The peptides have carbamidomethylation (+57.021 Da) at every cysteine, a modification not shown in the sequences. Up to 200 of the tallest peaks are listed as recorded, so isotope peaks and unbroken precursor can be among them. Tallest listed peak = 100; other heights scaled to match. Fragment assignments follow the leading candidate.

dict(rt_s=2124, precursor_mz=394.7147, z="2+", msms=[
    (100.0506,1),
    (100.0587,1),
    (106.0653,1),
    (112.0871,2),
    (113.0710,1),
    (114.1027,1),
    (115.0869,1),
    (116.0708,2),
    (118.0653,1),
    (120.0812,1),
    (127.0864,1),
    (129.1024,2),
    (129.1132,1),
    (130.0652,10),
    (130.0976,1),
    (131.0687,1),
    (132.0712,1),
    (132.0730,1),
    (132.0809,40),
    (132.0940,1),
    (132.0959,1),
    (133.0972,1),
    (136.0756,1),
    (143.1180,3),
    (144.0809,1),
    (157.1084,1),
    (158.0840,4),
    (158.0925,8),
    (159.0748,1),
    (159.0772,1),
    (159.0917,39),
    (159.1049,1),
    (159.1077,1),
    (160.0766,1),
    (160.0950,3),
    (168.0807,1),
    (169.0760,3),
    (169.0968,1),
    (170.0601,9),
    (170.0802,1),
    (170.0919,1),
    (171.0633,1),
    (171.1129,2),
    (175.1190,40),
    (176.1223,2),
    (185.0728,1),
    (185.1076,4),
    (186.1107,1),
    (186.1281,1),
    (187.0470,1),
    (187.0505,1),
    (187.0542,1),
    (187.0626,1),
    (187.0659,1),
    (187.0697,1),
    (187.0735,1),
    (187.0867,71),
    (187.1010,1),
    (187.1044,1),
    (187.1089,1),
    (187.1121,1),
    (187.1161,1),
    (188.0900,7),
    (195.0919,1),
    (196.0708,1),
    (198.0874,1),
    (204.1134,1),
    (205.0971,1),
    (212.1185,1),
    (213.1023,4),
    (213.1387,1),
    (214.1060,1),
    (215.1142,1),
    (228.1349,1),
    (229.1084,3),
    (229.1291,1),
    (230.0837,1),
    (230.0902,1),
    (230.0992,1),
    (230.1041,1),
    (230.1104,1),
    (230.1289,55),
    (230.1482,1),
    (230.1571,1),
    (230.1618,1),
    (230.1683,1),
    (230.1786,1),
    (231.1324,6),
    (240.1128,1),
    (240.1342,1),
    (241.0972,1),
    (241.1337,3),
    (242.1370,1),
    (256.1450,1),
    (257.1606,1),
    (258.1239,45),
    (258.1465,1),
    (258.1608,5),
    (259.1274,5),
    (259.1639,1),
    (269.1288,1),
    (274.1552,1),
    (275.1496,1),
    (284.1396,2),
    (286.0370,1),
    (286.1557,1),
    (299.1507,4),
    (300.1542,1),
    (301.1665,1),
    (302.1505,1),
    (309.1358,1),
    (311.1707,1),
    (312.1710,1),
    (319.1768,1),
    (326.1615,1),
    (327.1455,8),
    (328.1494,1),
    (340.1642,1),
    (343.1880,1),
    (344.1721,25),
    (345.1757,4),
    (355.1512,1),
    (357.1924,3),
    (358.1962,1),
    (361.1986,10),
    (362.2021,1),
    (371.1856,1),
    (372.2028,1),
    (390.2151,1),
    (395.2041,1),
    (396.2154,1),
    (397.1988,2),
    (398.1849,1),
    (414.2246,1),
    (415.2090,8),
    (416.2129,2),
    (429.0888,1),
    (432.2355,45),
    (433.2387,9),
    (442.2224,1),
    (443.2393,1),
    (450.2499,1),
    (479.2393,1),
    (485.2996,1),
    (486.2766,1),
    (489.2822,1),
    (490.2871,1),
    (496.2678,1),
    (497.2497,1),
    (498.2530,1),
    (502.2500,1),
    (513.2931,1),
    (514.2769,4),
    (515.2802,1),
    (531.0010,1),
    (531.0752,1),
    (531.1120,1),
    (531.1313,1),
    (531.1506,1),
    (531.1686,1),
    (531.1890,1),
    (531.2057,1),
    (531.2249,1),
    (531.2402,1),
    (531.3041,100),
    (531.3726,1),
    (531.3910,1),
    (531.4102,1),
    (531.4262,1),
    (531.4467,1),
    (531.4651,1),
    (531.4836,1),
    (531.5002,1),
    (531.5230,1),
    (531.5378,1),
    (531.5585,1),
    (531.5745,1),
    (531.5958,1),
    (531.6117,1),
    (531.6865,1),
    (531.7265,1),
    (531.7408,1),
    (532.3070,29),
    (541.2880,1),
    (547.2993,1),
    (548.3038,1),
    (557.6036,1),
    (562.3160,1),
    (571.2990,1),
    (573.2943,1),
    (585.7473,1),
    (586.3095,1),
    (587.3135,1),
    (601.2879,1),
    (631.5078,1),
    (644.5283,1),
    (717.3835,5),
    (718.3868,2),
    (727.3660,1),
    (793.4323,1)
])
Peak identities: 175.1190 is y1+ +R; 361.1986 is y2+ +W; 432.2355 is y3+ +A; 531.3041 is y4+ +V; 717.3835 is y5+ +W; 258.1239 is b2+ +AW; 357.1924 is b3+ +V; 157.1084 is y1-H2O+; 158.0925 is y1-NH3+; 343.1880 is y2-H2O+; 344.1721 is y2-NH3+; 414.2246 is y3-H2O+; 415.2090 is y3-NH3+; 513.2931 is y4-H2O+; 514.2769 is y4-NH3+; 240.1128 is b2-H2O+; 230.1289 is a2+; 143.1180 is int VA-CO; 171.1129 is int VA; 258.1608 is int WV-CO; 286.1557 is int WV; 112.0871 is R-NH3 immonium; 129.1132 is R immonium; 159.0917 is W immonium; 176.1223 is y1+ iso1; 259.1274 is b2+ iso1; 259.1639 is int WV-CO iso1; 345.1757 is y2-NH3+ iso1; 358.1962 is b3+ iso1; 362.2021 is y2+ iso1; 416.2129 is y3-NH3+ iso1; 433.2387 is y3+ iso1; 515.2802 is y4-NH3+ iso1; 718.3868 is y5+ iso1
Match: AWVAWR, probability 99%
Modified residues: none
Calculated monoisotopic mass: 787.4129 Da
Share of listed intensity explained: 61%
Organism: Homo sapiens
Order taken from the database: none

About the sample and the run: Sample organism: Homo sapiens. Conditions of this sample: clinical group: histologically normal; time: adult; material: natural killer cells; extract: SDS-PAGE gel protein fractionation; method: gel fractionation, LTQ Orbitrap Velos; fraction: 01. Proteins were subjected to digestion with trypsin. Fragmentation = HCD.